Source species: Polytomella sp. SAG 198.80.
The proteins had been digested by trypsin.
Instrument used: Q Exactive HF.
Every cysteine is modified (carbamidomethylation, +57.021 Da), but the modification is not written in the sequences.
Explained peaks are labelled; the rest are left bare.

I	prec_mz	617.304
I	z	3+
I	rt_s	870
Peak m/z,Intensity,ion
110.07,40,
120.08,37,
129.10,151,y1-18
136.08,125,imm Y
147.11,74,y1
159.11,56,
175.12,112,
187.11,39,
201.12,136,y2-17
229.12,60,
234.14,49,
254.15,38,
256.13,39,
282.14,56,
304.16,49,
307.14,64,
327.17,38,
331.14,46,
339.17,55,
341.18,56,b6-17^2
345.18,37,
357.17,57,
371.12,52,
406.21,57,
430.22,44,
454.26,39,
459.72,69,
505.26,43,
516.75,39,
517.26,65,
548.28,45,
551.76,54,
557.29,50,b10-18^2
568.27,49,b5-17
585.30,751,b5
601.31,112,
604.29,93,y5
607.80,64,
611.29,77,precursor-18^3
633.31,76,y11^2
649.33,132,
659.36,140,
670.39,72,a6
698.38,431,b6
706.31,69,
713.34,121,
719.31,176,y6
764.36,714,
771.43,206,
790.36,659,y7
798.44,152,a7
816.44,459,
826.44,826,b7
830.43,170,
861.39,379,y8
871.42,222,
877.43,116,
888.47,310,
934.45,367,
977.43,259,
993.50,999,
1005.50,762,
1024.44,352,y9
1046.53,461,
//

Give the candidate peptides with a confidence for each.
#1 LRDAELQYAADQEEAK (0.99)

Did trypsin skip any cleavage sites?
No cut occurred after R2, so the count is 1.